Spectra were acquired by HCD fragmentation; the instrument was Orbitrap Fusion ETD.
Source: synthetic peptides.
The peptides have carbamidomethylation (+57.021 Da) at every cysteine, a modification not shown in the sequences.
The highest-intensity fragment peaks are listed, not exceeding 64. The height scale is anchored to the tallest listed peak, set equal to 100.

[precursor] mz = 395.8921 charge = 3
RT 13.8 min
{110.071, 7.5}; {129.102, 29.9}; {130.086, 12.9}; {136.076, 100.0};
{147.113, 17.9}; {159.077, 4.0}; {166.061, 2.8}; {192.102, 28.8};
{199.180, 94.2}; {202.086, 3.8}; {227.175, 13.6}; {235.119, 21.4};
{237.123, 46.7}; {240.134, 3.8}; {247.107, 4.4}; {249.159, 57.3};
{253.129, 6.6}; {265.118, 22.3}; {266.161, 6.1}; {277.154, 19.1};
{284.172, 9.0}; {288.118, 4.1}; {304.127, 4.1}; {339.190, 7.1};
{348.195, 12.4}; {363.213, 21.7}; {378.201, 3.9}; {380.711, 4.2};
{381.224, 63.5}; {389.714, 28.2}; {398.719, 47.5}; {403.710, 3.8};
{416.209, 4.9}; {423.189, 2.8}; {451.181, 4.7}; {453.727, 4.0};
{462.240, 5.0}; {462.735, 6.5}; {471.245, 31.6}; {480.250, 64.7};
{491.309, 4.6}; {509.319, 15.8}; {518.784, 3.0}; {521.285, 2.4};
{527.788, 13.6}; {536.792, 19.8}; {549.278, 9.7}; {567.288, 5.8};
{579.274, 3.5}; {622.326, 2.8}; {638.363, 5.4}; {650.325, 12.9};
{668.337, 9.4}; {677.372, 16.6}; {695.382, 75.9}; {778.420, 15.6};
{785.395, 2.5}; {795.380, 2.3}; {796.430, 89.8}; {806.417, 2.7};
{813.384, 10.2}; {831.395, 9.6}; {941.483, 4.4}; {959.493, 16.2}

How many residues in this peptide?
It contains 10 residues.

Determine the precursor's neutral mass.
1184.654 Da [(m/z − 1.00728) × 3].

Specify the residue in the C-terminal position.
Lysine, i.e. K.

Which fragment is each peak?
| m/z | ion |
|---|---|
| 136.076 | immonium Y |
| 199.180 | a2+ |
| 796.430 | y7+ |
| 695.382 | y6+ |
| 480.250 | y8++ |
| 381.224 | y3+ |
| 249.159 | internal IY-CO |
| 398.719 | y7++ |
| 237.123 | internal YT-CO |
| 471.245 | y8-H2O++ |
| 129.102 | y1-H2O+ |
| 389.714 | y7-H2O++ |
| 265.118 | internal YT |
| 363.213 | y3-H2O+ |
| 235.119 | internal PH |
| 536.792 | y9++ |
| 277.154 | internal IY |
| 147.113 | y1+ |
| 959.493 | y8+ |
| 509.319 | y4+ |
| 778.420 | y7-H2O+ |
| 527.788 | y9-H2O++ |
| 227.175 | b2+ |
| 130.086 | y1-NH3+ |
| 348.195 | y6++ |
| 284.172 | y2+ |
| 110.071 | immonium H |
| 339.190 | y6-H2O++ |
| 266.161 | y2-H2O+ |
| 638.363 | y5+ |
| 416.209 | internal TGEK |
| 451.181 | internal YTGE |
| 491.309 | y4-H2O+ |
| 247.107 | internal YT-H2O |
| 941.483 | y8-H2O+ |
| 288.118 | internal TGE |
| 159.077 | internal TG |
| 378.201 | internal IYT |

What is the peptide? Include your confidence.
IIYTGEKPHK
Confidence: 99%

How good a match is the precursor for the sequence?
With a calculated m/z of 395.8924, the error comes to -0.7 ppm.

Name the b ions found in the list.
b2.